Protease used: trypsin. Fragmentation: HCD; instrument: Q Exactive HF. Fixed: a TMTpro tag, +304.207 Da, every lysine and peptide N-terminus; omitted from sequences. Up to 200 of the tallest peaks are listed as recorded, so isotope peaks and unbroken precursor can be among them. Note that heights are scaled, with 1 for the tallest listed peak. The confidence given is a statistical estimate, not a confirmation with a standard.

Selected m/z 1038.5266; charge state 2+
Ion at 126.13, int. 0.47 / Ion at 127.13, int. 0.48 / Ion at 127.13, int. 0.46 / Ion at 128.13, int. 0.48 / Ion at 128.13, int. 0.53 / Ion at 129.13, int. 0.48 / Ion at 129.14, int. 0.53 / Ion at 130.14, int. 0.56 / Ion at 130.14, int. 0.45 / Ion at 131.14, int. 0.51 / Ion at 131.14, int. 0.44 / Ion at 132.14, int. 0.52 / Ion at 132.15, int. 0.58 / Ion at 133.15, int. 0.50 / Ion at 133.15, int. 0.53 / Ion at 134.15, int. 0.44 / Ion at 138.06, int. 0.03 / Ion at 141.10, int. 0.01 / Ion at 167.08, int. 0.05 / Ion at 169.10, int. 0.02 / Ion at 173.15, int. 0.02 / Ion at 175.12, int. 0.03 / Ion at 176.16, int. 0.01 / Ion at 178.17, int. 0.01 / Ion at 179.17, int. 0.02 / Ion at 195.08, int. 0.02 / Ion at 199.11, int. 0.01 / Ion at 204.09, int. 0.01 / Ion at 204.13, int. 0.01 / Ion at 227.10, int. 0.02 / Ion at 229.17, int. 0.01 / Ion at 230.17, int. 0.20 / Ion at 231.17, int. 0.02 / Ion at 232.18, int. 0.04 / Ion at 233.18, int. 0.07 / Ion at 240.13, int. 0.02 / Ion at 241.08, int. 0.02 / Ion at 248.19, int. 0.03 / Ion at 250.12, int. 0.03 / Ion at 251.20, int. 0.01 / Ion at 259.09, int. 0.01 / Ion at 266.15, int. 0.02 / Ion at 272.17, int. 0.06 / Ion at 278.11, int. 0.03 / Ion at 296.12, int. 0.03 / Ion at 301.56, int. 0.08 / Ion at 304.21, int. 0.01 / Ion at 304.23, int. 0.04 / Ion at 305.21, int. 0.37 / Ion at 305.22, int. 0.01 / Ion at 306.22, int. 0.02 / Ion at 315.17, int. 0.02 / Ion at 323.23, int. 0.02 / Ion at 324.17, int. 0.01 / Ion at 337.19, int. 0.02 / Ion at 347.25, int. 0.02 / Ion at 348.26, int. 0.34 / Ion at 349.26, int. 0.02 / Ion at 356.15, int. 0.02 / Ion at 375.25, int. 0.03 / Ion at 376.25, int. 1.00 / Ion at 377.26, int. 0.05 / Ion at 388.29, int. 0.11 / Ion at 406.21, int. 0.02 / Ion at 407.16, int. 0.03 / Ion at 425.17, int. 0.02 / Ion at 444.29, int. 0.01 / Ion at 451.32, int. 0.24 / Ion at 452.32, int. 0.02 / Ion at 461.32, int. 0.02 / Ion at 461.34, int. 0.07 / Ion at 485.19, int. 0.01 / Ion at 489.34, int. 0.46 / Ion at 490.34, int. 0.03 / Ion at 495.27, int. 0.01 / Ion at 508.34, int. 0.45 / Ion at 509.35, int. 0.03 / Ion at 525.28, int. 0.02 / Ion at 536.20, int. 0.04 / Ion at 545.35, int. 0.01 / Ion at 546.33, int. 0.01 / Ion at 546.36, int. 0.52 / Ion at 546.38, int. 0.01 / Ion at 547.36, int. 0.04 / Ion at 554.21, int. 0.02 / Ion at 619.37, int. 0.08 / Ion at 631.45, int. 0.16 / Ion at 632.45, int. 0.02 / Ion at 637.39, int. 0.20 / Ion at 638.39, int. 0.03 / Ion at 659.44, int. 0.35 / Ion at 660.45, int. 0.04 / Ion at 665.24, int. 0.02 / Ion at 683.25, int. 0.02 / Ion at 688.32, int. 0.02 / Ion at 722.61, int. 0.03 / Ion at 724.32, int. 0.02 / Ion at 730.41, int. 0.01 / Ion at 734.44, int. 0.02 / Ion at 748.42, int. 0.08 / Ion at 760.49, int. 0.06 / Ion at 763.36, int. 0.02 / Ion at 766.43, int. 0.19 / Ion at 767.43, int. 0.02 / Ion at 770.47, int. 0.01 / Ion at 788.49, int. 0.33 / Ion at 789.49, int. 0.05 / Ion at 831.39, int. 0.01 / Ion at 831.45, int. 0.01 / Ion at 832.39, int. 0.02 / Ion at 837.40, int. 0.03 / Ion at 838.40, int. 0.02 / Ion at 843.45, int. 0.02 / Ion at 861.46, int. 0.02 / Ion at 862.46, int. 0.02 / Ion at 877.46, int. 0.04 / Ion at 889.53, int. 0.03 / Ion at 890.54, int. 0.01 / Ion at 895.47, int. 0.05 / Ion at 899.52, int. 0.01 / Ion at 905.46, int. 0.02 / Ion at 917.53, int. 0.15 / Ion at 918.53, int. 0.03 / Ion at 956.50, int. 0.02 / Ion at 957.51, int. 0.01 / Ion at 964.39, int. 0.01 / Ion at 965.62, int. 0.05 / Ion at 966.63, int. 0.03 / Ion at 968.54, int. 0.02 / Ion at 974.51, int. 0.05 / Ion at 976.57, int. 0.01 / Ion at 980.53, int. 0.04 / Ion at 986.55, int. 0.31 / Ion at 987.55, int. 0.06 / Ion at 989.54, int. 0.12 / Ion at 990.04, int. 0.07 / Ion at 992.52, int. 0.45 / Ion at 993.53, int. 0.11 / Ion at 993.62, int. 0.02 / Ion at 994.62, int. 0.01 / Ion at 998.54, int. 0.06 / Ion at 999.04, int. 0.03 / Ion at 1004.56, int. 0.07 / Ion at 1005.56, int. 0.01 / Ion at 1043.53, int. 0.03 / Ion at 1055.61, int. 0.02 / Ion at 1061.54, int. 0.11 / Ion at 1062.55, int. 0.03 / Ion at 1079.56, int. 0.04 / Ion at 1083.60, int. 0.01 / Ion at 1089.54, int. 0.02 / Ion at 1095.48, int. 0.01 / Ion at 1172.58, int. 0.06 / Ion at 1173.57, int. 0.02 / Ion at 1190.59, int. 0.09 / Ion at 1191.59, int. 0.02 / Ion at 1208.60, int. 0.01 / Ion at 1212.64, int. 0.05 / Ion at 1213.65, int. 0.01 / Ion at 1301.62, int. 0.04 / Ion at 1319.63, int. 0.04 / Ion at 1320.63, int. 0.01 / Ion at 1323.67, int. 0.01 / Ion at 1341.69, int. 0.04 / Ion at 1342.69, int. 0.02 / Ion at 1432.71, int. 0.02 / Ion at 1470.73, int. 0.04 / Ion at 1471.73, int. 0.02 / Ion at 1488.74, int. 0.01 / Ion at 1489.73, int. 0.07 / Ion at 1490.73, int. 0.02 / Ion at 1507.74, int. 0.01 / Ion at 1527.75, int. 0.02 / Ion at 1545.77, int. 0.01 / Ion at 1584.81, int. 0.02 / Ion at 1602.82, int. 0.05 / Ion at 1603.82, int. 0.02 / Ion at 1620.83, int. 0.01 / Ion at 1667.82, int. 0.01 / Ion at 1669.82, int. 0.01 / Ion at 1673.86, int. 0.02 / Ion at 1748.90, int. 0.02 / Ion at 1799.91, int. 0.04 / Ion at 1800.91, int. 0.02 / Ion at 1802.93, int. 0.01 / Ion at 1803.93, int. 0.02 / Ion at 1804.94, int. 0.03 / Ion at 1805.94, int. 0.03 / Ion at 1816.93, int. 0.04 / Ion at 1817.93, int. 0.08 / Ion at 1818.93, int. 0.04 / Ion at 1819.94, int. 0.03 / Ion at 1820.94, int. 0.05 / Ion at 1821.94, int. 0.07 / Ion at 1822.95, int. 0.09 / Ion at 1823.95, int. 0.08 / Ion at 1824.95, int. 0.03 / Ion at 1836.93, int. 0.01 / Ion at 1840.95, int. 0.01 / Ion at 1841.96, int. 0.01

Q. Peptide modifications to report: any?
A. Yes. On the peptide: phosphorylation on S7.

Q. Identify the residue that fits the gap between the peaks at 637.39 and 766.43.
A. The difference is 129.04, which corresponds to glutamate (E), residue mass 129.04.

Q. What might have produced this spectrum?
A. ALGLEES[+79.9663]PEEEGK [0.99]

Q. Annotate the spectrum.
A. 451.32 = y1; 508.34 = y2; 637.39 = y3; 766.43 = y4; 895.47 = y5; 992.52 = y6; 376.25 = b1; 489.34 = b2; 546.36 = b3; 659.44 = b4; 788.49 = b5; 917.53 = b6; 619.37 = y3-H2O; 748.42 = y4-H2O; 877.46 = y5-H2O; 974.51 = y6-H2O; 1061.54 = y7-H3PO4; 1190.59 = y8-H3PO4; 1319.63 = y9-H3PO4; 1432.71 = y10-H3PO4; 1489.73 = y11-H3PO4; 1602.82 = y12-H3PO4; 770.47 = b5-H2O; 899.52 = b6-H2O; 986.55 = b7-H3PO4; 1083.60 = b8-H3PO4; 1212.64 = b9-H3PO4; 1341.69 = b10-H3PO4; 1470.73 = b11-H3PO4; 1527.75 = b12-H3PO4; 348.26 = a1; 461.34 = a2; 631.45 = a4; 760.49 = a5; 889.53 = a6; 989.54 = precursor-H3PO4++; 199.11 = PE-CO internal; 227.10 = PE internal; 241.08 = EE-H2O internal; 259.09 = EE internal; 356.15 = PEE internal; 485.19 = PEEE internal; 305.21 = intact tag; 126.13 = reporter ion; 127.13 = reporter ion; 127.13 = reporter ion; 128.13 = reporter ion; 128.13 = reporter ion; 129.13 = reporter ion; 129.14 = reporter ion; 130.14 = reporter ion; 130.14 = reporter ion; 131.14 = reporter ion; 131.14 = reporter ion; 132.14 = reporter ion; 132.15 = reporter ion; 133.15 = reporter ion; 133.15 = reporter ion; 134.15 = reporter ion; 306.22 = intact tag 13C; 349.26 = a1 13C; 377.26 = b1 13C; 452.32 = y1 13C; 490.34 = b2 13C; 509.35 = y2 13C; 547.36 = b3 13C; 632.45 = a4 13C; 638.39 = y3 13C; 660.45 = b4 13C; 767.43 = y4 13C; 789.49 = b5 13C; 890.54 = a6 13C; 918.53 = b6 13C; 987.55 = b7-H3PO4 13C; 990.04 = precursor-H3PO4++ 13C; 993.53 = y6 13C; 1062.55 = y7-H3PO4 13C; 1191.59 = y8-H3PO4 13C; 1213.65 = b9-H3PO4 13C; 1320.63 = y9-H3PO4 13C; 1342.69 = b10-H3PO4 13C; 1471.73 = b11-H3PO4 13C; 1490.73 = y11-H3PO4 13C; 1603.82 = y12-H3PO4 13C

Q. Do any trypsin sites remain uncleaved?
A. There are none.

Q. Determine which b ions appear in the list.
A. b1, b2, b3, b4, b5 and b6.

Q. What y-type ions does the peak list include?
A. y1, y2, y3, y4, y5 and y6.

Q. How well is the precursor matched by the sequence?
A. Error +3.2 ppm vs. calculated m/z 1038.5233.